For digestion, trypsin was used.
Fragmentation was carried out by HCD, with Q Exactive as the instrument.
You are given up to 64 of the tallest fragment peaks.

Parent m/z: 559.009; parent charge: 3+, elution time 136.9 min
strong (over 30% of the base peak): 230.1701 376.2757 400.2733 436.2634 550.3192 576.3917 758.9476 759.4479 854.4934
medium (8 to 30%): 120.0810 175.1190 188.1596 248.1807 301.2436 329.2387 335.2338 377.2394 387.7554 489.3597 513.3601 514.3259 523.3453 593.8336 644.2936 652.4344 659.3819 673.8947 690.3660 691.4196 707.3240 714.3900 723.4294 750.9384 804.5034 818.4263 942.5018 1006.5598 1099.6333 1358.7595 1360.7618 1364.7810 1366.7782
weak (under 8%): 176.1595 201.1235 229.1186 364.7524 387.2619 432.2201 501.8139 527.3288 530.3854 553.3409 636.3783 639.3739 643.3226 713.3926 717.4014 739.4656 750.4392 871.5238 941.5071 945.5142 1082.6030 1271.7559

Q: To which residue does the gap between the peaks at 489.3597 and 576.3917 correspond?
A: gap=87.0320; residue=serine (S); residue mass=87.0320

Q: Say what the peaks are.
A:
mz,ion
376.28,y1
489.36,y2
576.39,y3
691.42,y4
804.50,y5
1006.56,y7
673.89,y10²⁺
329.24,b1
400.27,b2
513.36,b3
335.23,b4²⁺
871.52,b6
436.26,b6²⁺
1099.63,b8
550.32,b8²⁺
593.83,b9²⁺
652.43,b4-NH3
739.47,b5-NH3
854.49,b6-NH3
1082.60,b8-NH3
301.24,a1
201.12,int. SL
229.12,int. DL
230.17,cleaved tag

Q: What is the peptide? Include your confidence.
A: [+229.1629]-VALRSDLDSLK[+229.1629], 99%